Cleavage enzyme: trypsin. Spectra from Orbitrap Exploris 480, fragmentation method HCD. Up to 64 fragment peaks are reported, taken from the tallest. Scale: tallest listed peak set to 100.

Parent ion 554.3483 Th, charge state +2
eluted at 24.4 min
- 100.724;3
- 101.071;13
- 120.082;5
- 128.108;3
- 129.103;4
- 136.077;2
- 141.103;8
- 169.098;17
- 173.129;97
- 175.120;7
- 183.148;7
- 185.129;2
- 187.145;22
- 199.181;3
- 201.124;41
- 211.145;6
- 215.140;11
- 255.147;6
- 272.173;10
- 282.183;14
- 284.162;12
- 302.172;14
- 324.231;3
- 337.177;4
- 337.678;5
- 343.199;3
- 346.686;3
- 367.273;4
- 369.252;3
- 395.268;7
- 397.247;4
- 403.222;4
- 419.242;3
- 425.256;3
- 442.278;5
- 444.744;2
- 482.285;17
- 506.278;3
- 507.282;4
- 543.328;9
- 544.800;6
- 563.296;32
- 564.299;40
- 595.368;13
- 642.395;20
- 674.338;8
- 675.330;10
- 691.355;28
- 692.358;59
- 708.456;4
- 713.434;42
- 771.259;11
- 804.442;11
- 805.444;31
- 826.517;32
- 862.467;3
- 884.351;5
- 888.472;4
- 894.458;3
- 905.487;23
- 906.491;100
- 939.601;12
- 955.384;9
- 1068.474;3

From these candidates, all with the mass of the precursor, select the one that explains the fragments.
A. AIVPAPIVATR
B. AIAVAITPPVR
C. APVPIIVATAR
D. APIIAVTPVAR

D. Count of matched b and y ions: 2 for A, 2 for B, 3 for C and 10 for D.

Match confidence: secure, 99%
Interpreted peaks:
| m/z | ion |
|---|---|
| 175.120 | y1 |
| 442.278 | y4 |
| 543.328 | y5 |
| 642.395 | y6 |
| 713.434 | y7 |
| 826.517 | y8 |
| 939.601 | y9 |
| 169.098 | b2 |
| 282.183 | b3 |
| 395.268 | b4 |
| 425.256 | y4-NH3 |
| 141.103 | a2 |
| 367.273 | a4 |